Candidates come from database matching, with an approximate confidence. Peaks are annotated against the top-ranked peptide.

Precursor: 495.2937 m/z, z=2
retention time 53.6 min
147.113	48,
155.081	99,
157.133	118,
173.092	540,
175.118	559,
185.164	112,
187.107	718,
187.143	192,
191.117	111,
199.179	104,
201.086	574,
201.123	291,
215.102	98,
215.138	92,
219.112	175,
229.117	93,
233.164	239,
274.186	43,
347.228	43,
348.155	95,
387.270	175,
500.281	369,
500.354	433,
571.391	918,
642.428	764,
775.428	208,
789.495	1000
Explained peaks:
- y1, 175.12
- y2, 274.19
- y3, 387.27
- y4, 500.35
- y5, 571.39
- y6, 642.43
- y7, 789.50
- b2, 201.09
- b3, 348.16
- a2, 173.09
- FA-CO internal, 191.12
- FA internal, 219.11
Candidates:
  AEFAAIIVR [0.99]
Elemental formula: C46H76N12O12; Theoretical neutral mass: 988.5706 Da; Precursor error: +2.3 ppm; Explained intensity: 66%; Cleavages seen: 7 of 8

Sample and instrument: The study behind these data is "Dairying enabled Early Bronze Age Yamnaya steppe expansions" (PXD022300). Sample conditions: organism: Homo sapiens; material: dental calculus (ancient). The enzyme used for digestion was trypsin. The peptides were measured on Q Exactive HF.